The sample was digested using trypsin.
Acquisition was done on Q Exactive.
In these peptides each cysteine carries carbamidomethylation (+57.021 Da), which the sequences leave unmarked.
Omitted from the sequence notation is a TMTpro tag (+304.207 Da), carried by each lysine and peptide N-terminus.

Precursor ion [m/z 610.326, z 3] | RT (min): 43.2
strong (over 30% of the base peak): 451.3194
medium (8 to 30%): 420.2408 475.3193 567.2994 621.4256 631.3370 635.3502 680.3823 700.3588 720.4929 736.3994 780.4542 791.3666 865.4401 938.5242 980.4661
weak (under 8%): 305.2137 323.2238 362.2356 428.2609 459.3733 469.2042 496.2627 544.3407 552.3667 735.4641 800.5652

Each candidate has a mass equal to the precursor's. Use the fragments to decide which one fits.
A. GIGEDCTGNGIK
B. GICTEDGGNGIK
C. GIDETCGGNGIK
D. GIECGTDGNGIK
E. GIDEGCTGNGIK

It's B: GICTEDGGNGIK.

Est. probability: 0.99
Peak assignments: 451.3194 -> y1 +K; 621.4256 -> y3 +GI; 735.4641 -> y4 +N; 362.2356 -> b1 +G; 475.3193 -> b2 +I; 635.3502 -> b3 +C; 736.3994 -> b4 +T; 865.4401 -> b5 +E; 980.4661 -> b6 +D; 305.2137 -> tag ion